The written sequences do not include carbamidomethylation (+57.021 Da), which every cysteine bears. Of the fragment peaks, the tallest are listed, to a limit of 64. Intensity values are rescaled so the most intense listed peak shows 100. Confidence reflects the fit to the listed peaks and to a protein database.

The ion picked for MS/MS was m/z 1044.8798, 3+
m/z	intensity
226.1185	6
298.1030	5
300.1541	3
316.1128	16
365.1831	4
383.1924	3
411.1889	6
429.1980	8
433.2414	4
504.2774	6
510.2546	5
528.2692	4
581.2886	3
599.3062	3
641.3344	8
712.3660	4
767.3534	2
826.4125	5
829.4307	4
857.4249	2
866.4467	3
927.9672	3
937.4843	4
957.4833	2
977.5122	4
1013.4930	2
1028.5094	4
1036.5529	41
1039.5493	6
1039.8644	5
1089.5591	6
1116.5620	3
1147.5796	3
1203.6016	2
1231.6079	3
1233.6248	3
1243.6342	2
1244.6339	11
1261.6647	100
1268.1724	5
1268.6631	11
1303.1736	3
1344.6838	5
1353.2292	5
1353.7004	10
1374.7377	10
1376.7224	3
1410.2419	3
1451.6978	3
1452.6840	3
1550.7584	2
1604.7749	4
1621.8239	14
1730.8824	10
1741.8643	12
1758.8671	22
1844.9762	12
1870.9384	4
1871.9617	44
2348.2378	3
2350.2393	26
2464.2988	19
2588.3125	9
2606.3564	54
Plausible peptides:
- EGELVAANPLADRDVAHLPQPINAHAGAASK | firm, 99%
Mods: none
Share of listed intensity explained: 63%
Bond coverage: 15 of 30
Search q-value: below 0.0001
Taxon: Sordaria macrospora
Observed mass: 3131.618 Da
Peaks accounted for:
- y(5), 433.2414
- y(6), 504.2774
- y(7), 641.3344
- y(8), 712.3660
- y(9), 826.4125
- y(11), 1036.5529
- y(13), 1261.6647
- y(14), 1374.7377
- y(26)++, 1303.1736
- b(3), 316.1128
- b(4), 429.1980
- b(5), 528.2692
- b(6), 599.3062
- b(14), 1451.6978
- b(15), 1550.7584
- b(16), 1621.8239
- b(17), 1758.8671
- b(18), 1871.9617
- y(12)-NH3, 1147.5796
- y(13)-H2O, 1243.6342
- y(13)-NH3, 1244.6339
- y(26)-NH3, 2588.3125
- b(3)-H2O, 298.1030
- b(4)-H2O, 411.1889
- b(5)-H2O, 510.2546
- b(6)-H2O, 581.2886
- b(8)-NH3, 767.3534
- b(10)-NH3, 977.5122
- b(16)-NH3, 1604.7749
- b(17)-NH3, 1741.8643
- b(18)-NH3++, 927.9672
- a(17), 1730.8824
- PQ internal, 226.1185
- GEL internal, 300.1541

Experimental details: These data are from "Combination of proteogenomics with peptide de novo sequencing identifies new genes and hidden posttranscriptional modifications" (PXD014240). The sample was sourced from Sordaria macrospora. Sample details: strain: R19027 (wild type); genotype: wild type; genome: PRJNA391581; material: mycelium; time: 7 days; medium: BMM liquid medium; method: trypsin digestion, pH 8. The enzyme used for digestion was trypsin.